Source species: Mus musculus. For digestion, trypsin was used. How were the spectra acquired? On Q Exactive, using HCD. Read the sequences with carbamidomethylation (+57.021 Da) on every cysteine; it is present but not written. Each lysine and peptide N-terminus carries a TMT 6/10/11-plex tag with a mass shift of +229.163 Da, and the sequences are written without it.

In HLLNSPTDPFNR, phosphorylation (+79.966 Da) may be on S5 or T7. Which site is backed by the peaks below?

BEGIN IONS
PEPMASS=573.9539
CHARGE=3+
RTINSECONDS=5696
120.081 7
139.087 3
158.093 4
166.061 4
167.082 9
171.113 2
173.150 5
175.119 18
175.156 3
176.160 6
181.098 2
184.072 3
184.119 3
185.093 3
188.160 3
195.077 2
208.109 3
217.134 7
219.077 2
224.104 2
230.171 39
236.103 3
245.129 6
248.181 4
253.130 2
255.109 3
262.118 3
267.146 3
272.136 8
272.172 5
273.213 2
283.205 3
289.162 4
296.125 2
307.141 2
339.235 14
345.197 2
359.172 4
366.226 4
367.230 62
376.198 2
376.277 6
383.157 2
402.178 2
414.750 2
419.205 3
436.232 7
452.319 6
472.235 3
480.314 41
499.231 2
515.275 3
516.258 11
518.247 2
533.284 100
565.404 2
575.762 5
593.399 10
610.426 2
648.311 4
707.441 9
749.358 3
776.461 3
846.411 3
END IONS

The peptide is HLLNS[Phospho]PTDPFNR, with the modification on S5. Supporting ion data: y6+ at 749.358 and y7+ at 846.411. Fit: S5, not T7.

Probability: 99%
Marked peaks: 120.081 Imm-F | 158.093 y1-NH3+ | 175.119 y1+ | 184.119 b1++ | 217.134 int PF-CO | 230.171 tag ion | 245.129 int PF | 262.118 int FN | 267.146 y4++ | 272.136 y2-NH3+ | 289.162 y2+ | 339.235 a1+ | 359.172 int PFN | 367.230 b1+ | 419.205 y3-NH3+ | 436.232 y3+ | 452.319 a2+ | 480.314 b2+ | 515.275 y4-H2O+ | 516.258 y4-NH3+ | 533.284 y4+ | 565.404 a3+ | 593.399 b3+ | 648.311 y5+ | 707.441 b4+ | 749.358 y6+ | 776.461 b5-H3PO4+ | 846.411 y7+